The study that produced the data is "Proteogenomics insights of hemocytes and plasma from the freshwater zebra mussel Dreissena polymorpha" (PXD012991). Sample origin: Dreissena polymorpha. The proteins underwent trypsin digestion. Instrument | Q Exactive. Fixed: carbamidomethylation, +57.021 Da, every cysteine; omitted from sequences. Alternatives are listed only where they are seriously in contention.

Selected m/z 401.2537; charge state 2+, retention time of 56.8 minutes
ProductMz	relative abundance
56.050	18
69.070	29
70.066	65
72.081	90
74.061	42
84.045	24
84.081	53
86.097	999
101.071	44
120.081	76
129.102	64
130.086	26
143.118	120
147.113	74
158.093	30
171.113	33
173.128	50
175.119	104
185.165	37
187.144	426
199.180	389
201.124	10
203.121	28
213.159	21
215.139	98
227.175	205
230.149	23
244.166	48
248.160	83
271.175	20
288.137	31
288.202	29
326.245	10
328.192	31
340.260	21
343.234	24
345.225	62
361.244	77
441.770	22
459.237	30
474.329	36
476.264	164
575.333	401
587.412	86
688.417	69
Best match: ILVMGLR
P(correct): 0.99
Other candidates: none
Modifications: none
Chemical formula: C36H68N10O8S
Precursor error: -1.7 ppm
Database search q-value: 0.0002
Protein's organism: Dreissena polymorpha
Neutral mass: 800.493 Da
Ions assigned: 175.119 [y(1)], 288.202 [y(2)], 345.225 [y(3)], 476.264 [y(4)], 575.333 [y(5)], 688.417 [y(6)], 227.175 [b(2)], 326.245 [b(3)], 158.093 [y(1)-NH3], 271.175 [y(2)-NH3], 459.237 [y(4)-NH3], 199.180 [a(2)], 143.118 [internal GL-CO], 171.113 [internal GL], 185.165 [internal LV-CO], 213.159 [internal LV], 288.137 [internal VMG], 72.081 [Imm-V], 86.097 [Imm-L/I]